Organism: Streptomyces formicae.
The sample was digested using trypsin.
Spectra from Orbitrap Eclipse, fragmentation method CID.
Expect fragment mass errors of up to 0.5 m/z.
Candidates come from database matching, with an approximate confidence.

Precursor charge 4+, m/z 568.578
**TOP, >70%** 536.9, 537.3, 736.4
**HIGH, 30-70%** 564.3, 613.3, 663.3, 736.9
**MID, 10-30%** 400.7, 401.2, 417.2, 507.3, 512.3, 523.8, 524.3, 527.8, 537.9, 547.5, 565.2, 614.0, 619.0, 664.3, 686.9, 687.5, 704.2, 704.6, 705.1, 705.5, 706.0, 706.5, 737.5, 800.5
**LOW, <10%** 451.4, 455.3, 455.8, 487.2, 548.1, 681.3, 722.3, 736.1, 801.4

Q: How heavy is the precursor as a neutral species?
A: 2270.283 Da; that is (m/z − 1.00728) times 4.

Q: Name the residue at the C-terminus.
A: Arginine (R)

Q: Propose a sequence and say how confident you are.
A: [TMTpro]-YIK[TMTpro]PDFVHVFANGR [0.99]

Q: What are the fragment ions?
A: 736.4 [b7^2] | 537.3 [b8^3] | 564.3 [y5] | 613.3 [b5^2] | 663.3 [y6] | 400.7 [y7^2] | 507.3 [b3^2] | 523.8 [y9^2] | 664.3 [y6 M+1] | 800.5 [y7] | 417.2 [y4] | 565.2 [y5 M+1] | 801.4 [y7 M+1]

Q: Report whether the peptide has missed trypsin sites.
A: There are none.

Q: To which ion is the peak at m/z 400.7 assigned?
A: At m/z 400.7 the ion is y7^2, which denotes the last 7 residues (HVFANGR), charge 2+.

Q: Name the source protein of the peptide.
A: Iron-sulfur cluster assembly ATPase protein SufC (KY5_1843c, A0A291Q538), residues 213 to 226; number of other genes with the same peptide: 1.

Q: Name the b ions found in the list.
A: b3, b5, b7 and b8.